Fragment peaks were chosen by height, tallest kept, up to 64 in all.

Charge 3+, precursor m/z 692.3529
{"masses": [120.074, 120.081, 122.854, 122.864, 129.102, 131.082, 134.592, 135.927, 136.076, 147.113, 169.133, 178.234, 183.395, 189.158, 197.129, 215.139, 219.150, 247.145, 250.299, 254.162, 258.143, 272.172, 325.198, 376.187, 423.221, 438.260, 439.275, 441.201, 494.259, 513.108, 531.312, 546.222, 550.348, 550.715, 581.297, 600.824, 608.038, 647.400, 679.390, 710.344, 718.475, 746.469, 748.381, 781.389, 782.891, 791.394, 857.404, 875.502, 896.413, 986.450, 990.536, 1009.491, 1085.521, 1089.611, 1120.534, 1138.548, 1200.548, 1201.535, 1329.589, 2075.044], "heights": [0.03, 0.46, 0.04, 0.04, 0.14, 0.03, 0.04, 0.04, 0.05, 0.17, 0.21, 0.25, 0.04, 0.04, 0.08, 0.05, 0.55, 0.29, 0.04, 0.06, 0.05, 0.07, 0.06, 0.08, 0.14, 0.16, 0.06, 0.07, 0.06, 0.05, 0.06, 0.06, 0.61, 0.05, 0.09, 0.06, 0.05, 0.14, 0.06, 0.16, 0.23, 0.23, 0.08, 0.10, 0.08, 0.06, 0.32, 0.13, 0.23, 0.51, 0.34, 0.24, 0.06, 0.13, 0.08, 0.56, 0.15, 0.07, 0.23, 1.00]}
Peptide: RPAPKPVEDVEFESAFEK - 0.99
Mods: none; Chemical formula: C94H143N23O30; Calculated monoisotopic mass: 2074.0371 Da; Share of listed intensity explained: 65%; Bonds covered: 14 of 17; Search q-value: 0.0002
Marked peaks: 2075.044 (precursor+), 550.348 (b5+), 986.450 (y8+), 120.081 (F immonium), 990.536 (b9+), 857.404 (y7+), 1329.589 (y11+), 718.475 (a7+), 746.469 (b7+), 169.133 (int(PV-CO)), 147.113 (y1+), 710.344 (y6+), 438.260 (b8++), 1200.548 (y10+), 423.221 (y3+), 647.400 (b6+), 129.102 (y1-H2O+), 1089.611 (b10+), 875.502 (b8+), 581.297 (y5+), 376.187 (int(VEF)), 782.891 (b14-NH3++), 197.129 (int(PV)), 441.201 (int(PVED)), 494.259 (y4+), 1085.521 (y9+), 791.394 (b14++), 325.198 (b3+), 254.162 (b2+), 600.824 (b11-H2O++), 258.143 (y2-H2O+)

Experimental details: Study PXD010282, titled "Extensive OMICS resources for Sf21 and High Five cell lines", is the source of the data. The study covers Spodoptera frugiperda and Trichoplusia ni. Peptides were produced with trypsin as the protease. Peaks come from MaxQuant's processed lists, in which most multiply charged fragments are given as 1+.